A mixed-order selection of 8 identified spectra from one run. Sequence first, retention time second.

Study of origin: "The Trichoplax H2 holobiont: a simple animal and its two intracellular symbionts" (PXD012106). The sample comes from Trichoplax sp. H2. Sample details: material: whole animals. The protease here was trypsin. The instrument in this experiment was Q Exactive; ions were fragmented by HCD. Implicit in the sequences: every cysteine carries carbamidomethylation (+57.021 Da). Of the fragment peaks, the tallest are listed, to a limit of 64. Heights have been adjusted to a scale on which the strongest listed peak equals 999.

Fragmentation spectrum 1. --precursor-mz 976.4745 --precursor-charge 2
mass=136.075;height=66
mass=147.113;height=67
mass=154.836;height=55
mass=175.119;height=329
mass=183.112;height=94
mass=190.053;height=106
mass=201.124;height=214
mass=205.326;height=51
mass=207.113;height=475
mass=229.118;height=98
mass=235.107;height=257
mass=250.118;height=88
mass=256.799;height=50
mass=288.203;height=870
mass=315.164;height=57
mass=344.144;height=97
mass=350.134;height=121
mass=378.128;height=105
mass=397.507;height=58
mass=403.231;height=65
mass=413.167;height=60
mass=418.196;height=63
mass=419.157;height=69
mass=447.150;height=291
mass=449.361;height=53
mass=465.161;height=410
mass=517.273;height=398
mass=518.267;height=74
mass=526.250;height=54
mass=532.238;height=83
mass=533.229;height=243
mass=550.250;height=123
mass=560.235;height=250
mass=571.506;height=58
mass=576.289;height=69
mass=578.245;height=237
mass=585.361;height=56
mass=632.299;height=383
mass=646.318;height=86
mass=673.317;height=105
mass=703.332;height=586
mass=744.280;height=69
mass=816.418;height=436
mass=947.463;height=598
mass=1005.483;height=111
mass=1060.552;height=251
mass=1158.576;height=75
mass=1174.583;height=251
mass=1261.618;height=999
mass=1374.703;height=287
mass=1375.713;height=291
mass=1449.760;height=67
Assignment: SFDDLLSNLMLADNDIR (99%)
Matched peaks: y11 at 1261.618 | y2 at 288.203 | y8 at 947.463 | y6 at 703.332 | a2 at 207.113 | y7 at 816.418 | b4 at 465.161 | y4 at 517.273 | y5 at 632.299 | y1 at 175.119 | b4-H2O at 447.150 | y12 M+1 at 1375.713 | y12 at 1374.703 | b2 at 235.107 | y10 at 1174.583 | y9 at 1060.552 | b5-H2O at 560.235 | b5 at 578.245 | int LS at 201.124 | a5 at 550.250 | b3 at 350.134 | b9 at 1005.483 | int FDD at 378.128 | b6-H2O at 673.317 | int DL at 229.118 | int DDL at 344.144 | int LS-H2O at 183.112 | y3 at 403.231 | int LSN at 315.164
tR = 403.7 min

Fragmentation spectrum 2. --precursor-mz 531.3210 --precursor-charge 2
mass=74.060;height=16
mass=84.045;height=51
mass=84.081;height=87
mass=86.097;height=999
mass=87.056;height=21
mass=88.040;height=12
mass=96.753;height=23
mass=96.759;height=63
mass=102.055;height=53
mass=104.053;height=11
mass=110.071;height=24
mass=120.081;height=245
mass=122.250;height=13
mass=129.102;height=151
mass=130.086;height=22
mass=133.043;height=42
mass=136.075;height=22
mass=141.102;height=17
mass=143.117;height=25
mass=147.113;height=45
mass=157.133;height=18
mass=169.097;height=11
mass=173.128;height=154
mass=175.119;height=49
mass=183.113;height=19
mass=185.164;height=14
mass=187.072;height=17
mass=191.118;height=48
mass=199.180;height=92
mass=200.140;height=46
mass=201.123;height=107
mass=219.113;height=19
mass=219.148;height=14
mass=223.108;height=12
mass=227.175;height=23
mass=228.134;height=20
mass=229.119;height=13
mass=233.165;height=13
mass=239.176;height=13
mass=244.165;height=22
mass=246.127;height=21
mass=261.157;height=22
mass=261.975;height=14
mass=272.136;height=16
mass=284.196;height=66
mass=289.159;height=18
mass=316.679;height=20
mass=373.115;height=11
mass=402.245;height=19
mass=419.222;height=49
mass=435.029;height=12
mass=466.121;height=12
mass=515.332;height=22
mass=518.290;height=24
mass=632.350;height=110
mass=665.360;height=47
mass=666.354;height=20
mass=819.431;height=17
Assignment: LGILFVSANK (99%)
Matched peaks: Imm-L/I at 86.097 | Imm-F at 120.081 | y1-H2O at 129.102 | int IL-CO at 199.180 | Imm-K-NH3 at 84.081 | b3 at 284.196 | y4 at 419.222 | y6 at 665.360 | y1 at 147.113 | a2 at 143.117 | y5 at 518.290 | int IL at 227.175 | y2 at 261.157 | y1-NH3 at 130.086 | Imm-N at 87.056
tR = 223.0 min

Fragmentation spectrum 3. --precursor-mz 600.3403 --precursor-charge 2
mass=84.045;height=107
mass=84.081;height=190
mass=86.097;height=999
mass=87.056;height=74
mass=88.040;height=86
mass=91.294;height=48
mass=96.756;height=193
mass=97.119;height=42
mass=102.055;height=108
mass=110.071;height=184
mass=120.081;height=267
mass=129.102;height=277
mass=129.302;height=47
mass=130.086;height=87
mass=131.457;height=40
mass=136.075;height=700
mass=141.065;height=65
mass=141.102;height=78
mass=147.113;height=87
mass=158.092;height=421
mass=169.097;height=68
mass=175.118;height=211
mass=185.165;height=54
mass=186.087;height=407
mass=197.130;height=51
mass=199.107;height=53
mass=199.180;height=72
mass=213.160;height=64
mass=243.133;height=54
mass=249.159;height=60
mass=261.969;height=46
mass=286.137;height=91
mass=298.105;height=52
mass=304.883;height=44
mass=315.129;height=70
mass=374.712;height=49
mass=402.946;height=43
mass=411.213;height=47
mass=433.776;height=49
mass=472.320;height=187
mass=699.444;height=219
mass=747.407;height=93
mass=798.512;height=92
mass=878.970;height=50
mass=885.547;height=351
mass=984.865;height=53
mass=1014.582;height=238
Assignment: NAESVNLALLR (99%)
Matched peaks: Imm-L/I at 86.097 | a2 at 158.092 | b2 at 186.087 | y8 at 885.547 | y9 at 1014.582 | y6 at 699.444 | y1 at 175.118 | y4 at 472.320 | Imm-E at 102.055 | Imm-E-H2O at 84.045 | y7 at 798.512 | a1 at 87.056 | b3 at 315.129 | b3-NH3 at 298.105
tR = 193.0 min

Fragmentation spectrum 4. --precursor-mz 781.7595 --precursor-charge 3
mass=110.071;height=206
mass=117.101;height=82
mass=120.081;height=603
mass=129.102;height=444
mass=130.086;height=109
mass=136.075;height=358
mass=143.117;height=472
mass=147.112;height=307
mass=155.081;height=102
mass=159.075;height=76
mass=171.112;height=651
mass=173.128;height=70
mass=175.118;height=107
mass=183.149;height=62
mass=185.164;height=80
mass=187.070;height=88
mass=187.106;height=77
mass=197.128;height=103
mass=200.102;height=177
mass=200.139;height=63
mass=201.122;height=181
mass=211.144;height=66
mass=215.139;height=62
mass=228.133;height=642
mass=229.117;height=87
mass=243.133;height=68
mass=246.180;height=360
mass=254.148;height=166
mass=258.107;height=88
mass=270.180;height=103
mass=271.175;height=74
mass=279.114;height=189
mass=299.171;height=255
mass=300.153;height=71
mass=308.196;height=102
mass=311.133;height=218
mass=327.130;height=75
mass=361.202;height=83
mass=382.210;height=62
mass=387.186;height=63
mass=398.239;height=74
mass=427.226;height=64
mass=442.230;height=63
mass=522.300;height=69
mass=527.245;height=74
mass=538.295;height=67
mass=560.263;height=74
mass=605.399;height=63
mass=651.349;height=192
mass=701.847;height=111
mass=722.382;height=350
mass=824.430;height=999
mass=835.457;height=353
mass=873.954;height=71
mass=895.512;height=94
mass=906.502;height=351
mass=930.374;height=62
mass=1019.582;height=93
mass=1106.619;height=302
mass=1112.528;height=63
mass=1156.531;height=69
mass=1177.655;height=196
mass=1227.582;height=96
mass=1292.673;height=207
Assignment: AVVQAGAVPPLIALLSHDDDDVK (99%)
Matched peaks: y15++ at 824.430 | b2 at 171.112 | int GAV at 228.133 | a2 at 143.117 | y1-H2O at 129.102 | y2 at 246.180 | y1 at 147.112 | int VQA at 299.171 | Imm-H at 110.071 | int AGA at 200.102 | y1-NH3 at 130.086 | b3 at 270.180 | int PPL at 308.196 | y11 at 1227.582 | y3 at 361.202 | b4 at 398.239 | y16++ at 873.954 | y10 at 1156.531 | int PPLIAL at 605.399 | y8 at 930.374
tR = 395.3 min

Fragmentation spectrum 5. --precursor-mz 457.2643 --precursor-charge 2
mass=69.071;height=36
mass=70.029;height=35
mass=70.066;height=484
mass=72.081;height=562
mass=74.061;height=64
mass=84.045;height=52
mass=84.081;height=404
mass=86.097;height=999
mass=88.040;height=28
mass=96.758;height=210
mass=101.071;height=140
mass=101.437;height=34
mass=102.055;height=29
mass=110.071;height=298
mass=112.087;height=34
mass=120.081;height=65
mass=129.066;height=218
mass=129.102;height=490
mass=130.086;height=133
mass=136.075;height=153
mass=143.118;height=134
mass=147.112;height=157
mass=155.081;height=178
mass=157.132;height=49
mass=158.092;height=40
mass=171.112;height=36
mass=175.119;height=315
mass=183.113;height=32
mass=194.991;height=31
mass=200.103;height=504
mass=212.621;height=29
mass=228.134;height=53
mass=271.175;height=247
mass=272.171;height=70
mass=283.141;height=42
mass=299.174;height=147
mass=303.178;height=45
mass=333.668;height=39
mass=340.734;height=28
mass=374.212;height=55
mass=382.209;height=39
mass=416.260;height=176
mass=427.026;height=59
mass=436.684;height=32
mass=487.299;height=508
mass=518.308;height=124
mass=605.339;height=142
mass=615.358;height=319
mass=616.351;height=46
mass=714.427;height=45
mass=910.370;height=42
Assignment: AGAVQALQR (99%)
Matched peaks: Imm-L/I at 86.097 | Imm-V at 72.081 | y4 at 487.299 | b3 at 200.103 | y5 at 615.358 | y1 at 175.119 | a4 at 271.175 | b2 at 129.066 | y3 at 416.260 | b4 at 299.174 | a2 at 101.071 | int AV-CO at 143.118 | int VQ at 228.134 | Imm-Q-NH3 at 84.045 | y6 at 714.427 | y2 at 303.178 | y1-NH3 at 158.092 | int AV at 171.112 | Imm-R-NH3 at 112.087
tR = 58.8 min

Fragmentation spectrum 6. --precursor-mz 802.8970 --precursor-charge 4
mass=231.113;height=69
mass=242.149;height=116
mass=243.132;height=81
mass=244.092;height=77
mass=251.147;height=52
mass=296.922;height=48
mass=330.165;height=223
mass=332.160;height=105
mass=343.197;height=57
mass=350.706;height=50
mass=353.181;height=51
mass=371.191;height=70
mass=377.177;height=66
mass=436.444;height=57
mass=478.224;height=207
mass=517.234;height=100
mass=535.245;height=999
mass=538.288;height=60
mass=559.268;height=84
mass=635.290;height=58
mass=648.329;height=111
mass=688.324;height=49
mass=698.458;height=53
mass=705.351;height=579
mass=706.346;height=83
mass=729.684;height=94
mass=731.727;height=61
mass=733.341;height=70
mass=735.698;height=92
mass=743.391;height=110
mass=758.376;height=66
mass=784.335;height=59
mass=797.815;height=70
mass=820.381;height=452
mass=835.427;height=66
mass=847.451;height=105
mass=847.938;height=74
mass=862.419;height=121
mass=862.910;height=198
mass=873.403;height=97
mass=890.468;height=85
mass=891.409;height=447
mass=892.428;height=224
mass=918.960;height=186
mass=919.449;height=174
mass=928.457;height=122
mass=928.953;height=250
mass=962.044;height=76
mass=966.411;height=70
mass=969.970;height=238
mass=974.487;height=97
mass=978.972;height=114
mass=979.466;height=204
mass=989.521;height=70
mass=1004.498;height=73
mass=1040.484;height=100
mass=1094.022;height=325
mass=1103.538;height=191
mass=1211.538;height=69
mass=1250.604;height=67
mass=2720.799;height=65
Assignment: LDKSDALFVDVIHTDADTFTLADGLGTSDR (99%)
Matched peaks: y5 at 535.245 | y7 at 705.351 | y8 at 820.381 | y9 at 891.409 | b20-H2O++ at 1094.022 | b17++ M+1 at 928.953 | b18-H2O++ at 969.970 | y4 at 478.224 | b18++ M+1 at 979.466 | b17-H2O++ at 919.449 | b17++ at 928.457 | b16-NH3++ at 862.419 | b18++ at 978.972 | y6 at 648.329 | b7 at 743.391 | y5-H2O at 517.234 | y9-H2O at 873.403 | b20+++ at 735.698 | b8 at 890.468 | b5 at 559.268 | int ADG at 244.092 | y10 at 1004.498 | b9 at 989.521 | b15++ at 835.427 | y3 at 377.177 | y7++ at 353.181 | y7-NH3 at 688.324
tR = 396.7 min

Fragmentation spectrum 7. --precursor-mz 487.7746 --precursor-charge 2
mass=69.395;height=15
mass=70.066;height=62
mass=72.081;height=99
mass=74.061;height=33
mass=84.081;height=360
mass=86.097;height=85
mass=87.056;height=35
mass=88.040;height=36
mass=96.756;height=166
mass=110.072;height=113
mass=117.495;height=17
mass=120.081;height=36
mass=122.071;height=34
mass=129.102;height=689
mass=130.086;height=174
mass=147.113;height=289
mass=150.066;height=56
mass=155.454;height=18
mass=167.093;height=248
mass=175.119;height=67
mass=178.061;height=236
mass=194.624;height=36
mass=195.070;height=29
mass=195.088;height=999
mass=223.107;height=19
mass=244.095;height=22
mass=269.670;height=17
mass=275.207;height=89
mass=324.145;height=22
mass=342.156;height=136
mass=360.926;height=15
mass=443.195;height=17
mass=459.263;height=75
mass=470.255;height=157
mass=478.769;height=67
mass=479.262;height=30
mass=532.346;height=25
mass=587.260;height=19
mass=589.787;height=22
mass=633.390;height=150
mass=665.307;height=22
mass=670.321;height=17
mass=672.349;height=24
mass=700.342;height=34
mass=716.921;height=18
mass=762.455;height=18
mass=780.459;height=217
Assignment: GHFTSGLKK (99%)
Matched peaks: b2 at 195.088 | y1-H2O at 129.102 | Imm-K-NH3 at 84.081 | y1 at 147.113 | a2 at 167.093 | y7 at 780.459 | y1-NH3 at 130.086 | y6 at 633.390 | b3 at 342.156 | Imm-H at 110.072 | y2 at 275.207 | Imm-L/I at 86.097 | y8++ at 459.263 | precursor-H2O++ at 478.769 | Imm-F at 120.081 | b7 at 700.342 | Imm-T at 74.061 | precursor-NH3++ at 479.262 | y5 at 532.346 | a7 at 672.349 | b3-H2O at 324.145 | b6 at 587.260 | y7-H2O at 762.455
tR = 38.7 min

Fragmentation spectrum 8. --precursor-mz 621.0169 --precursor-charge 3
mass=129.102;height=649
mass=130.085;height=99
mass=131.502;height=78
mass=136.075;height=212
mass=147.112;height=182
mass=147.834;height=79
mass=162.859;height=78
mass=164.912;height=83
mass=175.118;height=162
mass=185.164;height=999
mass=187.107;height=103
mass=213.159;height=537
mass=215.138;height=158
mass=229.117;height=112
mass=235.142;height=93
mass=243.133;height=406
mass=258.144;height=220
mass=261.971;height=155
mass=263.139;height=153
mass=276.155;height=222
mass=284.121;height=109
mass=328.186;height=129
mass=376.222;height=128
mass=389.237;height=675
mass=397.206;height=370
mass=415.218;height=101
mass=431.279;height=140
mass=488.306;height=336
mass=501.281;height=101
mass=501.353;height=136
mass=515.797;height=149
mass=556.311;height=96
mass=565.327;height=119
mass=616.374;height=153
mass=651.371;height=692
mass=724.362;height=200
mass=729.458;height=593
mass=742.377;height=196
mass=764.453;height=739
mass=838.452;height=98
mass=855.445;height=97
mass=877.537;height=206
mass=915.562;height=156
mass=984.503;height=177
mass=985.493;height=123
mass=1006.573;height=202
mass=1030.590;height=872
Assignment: EGKLNEALEILYVIEK (99%)
Matched peaks: y6 at 764.453 | y5 at 651.371 | y3 at 389.237 | y1-H2O at 129.102 | y4 at 488.306 | y2 at 276.155 | y2-H2O at 258.144 | Imm-Y at 136.075 | y7 at 877.537 | y8 at 1006.573 | b7-H2O at 724.362 | b7 at 742.377 | y1 at 147.112 | b9 at 984.503 | b5-NH3++ at 263.139 | int LYV at 376.222 | y1-NH3 at 130.085 | b8 at 855.445
tR = 401.2 min